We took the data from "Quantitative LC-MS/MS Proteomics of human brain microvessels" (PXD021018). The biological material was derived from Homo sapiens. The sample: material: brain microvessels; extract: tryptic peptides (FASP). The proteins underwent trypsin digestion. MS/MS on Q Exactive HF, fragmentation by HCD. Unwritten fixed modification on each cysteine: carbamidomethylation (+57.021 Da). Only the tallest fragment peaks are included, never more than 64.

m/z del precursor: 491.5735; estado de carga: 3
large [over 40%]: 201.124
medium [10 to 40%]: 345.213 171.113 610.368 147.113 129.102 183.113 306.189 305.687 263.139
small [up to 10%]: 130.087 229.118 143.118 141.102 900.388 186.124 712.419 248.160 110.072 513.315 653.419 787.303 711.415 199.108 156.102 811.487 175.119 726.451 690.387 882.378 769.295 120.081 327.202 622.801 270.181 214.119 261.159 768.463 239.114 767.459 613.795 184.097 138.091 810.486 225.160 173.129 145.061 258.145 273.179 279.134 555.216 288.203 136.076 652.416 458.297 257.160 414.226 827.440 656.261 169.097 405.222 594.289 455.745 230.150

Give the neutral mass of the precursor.
The expression (m/z − 1.00728) × 3 evaluates to 1471.699 Da.

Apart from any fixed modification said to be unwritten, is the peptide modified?
No, there is none to report.

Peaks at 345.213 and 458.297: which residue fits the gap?
Delta = 113.084; match: leucine or isoleucine (L/I) (residue mass 113.084).

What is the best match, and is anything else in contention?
{"DLGSGDTHTMIPTK": "99%"}

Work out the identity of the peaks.
110.072 imm(H)
129.102 y(1)-H2O
130.087 y(1)-NH3
143.118 int. LG-CO
145.061 int. GS
147.113 y(1)
171.113 int. LG
199.108 int. PT
201.124 a(2)
229.118 b(2)
230.150 y(2)-H2O
239.114 int. TH
248.160 y(2)
258.145 a(3)
327.202 y(3)-H2O
345.213 y(3)
405.222 y(7)-H2O^2+
414.226 y(7)^2+
455.745 y(8)-H2O^2+
458.297 y(4)
594.289 y(11)^2+
613.795 y(12)-H2O^2+
622.801 y(12)^2+
690.387 y(6)
827.440 y(7)

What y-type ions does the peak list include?
y1, y2, y3, y4, y6, y7, y11 and y12.

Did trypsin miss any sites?
Missed cleavages: none.

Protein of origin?
Laminin subunit alpha-2 (LAMA2, P24043), residues 2828 to 2841.